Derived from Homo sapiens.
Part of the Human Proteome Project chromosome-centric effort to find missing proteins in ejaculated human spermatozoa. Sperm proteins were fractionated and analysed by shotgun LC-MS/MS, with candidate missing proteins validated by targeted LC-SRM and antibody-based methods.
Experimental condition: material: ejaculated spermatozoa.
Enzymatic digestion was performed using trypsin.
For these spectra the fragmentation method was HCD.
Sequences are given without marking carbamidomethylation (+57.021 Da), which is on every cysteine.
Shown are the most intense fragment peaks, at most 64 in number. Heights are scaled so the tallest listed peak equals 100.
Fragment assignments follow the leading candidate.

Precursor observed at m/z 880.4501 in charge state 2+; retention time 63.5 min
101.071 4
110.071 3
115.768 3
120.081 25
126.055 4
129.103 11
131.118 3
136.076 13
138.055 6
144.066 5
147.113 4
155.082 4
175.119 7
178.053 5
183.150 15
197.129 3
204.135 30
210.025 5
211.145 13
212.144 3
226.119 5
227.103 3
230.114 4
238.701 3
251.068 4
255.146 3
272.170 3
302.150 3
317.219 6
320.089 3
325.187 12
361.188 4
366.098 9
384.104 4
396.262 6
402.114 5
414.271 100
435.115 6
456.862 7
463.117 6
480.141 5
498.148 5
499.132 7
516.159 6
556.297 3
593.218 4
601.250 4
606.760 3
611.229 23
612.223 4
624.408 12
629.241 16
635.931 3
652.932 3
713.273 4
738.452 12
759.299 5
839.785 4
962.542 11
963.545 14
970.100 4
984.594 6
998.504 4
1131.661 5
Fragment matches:
147.113 → y1 +K
204.135 → y2 +G
317.219 → y3 +L
414.271 → y4 +P
624.408 → y6 +PI
738.452 → y7 +N
984.594 → y9 +FV
1131.661 → y10 +F
129.103 → y1-H2O
396.262 → y4-H2O
612.223 → b5-NH3
759.299 → b6-NH3
183.150 → int PI-CO
211.145 → int PI
325.187 → int NPI
361.188 → int FVN
120.081 → imm(F)
ID: (+43.01)-ENDNLFFVNPIPLGK
ID confidence: high
Modifications: carbamylation on the N-terminus
Calculated mass: 1758.8941 Da
Backbone bonds with an ion: 8 of 14
Protein's organism: Homo sapiens